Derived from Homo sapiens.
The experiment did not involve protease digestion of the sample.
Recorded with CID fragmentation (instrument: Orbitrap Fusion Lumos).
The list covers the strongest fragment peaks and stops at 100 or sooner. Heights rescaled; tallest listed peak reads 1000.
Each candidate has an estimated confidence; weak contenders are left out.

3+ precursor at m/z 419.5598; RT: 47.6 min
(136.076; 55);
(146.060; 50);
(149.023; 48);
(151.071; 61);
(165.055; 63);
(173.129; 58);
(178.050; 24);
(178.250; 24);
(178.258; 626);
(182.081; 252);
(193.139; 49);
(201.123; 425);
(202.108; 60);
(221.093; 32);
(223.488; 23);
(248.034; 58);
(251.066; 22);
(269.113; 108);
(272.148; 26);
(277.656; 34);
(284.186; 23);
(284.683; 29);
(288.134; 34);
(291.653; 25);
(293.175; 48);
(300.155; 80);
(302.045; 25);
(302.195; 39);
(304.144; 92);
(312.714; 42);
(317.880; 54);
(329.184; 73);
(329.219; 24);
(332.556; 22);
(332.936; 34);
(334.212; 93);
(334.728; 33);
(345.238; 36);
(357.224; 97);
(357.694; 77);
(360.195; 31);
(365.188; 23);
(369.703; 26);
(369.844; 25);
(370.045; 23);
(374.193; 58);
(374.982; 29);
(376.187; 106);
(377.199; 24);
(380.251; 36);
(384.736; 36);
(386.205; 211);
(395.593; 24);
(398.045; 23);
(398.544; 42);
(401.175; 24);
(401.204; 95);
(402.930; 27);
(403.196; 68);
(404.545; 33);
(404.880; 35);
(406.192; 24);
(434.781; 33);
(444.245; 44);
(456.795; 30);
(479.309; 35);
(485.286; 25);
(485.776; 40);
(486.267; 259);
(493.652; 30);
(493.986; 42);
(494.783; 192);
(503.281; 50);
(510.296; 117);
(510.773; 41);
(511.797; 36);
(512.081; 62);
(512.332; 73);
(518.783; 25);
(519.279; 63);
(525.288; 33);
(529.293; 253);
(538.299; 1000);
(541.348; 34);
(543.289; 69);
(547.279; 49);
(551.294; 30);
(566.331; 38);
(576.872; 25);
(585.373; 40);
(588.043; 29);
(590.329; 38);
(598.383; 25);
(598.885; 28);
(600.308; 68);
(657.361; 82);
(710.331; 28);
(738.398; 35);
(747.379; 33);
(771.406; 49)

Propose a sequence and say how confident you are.
* RSLEGGFKISY [almost certain]

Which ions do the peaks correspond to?
182.081 y1 +Y | 269.113 y2 +S | 510.296 y4 +KI | 657.361 y5 +F | 329.184 y5^2+ | 357.694 y6^2+ +G | 771.406 y7 +G | 386.205 y7^2+ | 357.224 b3 +RSL | 486.267 b4 +E | 543.289 b5 +G | 272.148 b5^2+ | 600.308 b6 +G | 747.379 b7 +F | 374.193 b7^2+ | 494.783 b9^2+ +KI | 538.299 b10^2+ +S | 377.199 y7-18^2+ | 291.653 b6-18^2+ | 365.188 b7-18^2+ | 485.776 b9-18^2+ | 529.293 b10-18^2+ | 173.129 int(SL-28) | 201.123 int(SL) | 300.155 int(LEG) | 329.219 int(KIS) | 136.076 immonium Y